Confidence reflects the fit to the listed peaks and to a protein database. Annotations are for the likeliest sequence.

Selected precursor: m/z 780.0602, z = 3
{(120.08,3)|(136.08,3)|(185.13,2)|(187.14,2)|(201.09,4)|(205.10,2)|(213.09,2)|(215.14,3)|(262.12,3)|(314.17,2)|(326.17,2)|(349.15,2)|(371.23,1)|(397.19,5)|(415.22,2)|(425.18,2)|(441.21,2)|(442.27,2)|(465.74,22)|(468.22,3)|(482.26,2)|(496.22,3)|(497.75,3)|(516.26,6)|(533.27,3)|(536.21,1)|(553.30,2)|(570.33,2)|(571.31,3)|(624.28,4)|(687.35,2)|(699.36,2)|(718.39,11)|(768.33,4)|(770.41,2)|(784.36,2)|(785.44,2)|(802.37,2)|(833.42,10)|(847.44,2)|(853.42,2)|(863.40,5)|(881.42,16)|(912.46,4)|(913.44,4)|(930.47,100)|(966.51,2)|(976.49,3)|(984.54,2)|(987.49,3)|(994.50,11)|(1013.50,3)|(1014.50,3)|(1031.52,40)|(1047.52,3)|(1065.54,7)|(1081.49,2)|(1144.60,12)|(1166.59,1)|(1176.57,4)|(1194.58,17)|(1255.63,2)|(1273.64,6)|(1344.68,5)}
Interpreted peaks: no assignments
Best hit: unknown

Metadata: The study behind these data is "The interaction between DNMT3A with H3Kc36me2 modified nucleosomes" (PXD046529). The sample under study is from Homo sapiens. Recorded for this sample: material: recombinant DNMT3A1 (1-427) in complex with H3Kc36me2 nucleosomes; treatment: EDC/sulfo-NHS cross-linking; extract: gel bands above DNMT3A1 1-427, tryptic digest. Peptides were produced with trypsin as the protease. What were the spectra measured on? Orbitrap Fusion Lumos.